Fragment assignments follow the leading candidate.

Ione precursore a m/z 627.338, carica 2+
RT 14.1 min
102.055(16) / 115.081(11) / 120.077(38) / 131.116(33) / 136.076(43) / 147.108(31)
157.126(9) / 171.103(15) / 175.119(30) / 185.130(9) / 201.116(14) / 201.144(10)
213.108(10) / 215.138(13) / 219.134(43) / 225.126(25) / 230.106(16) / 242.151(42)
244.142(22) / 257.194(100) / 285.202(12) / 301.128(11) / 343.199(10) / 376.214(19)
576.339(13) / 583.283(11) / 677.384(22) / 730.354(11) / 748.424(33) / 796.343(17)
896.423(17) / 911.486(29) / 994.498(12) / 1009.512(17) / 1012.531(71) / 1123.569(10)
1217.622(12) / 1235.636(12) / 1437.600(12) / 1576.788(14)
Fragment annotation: 576.339 = y5, 677.384 = y6, 748.424 = y7, 911.486 = y8, 1012.531 = y9, 242.151 = b2, 343.199 = b3, 1123.569 = y10-NH3, 225.126 = b2-NH3, 136.076 = imm. Y
Suggested sequence: LQTYATSLTQK
ID confidence: firm, 99%
PTMs: none; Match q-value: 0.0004; Order taken from the database: L1-Q2, S7-K11

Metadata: Proteins were digested with trypsin.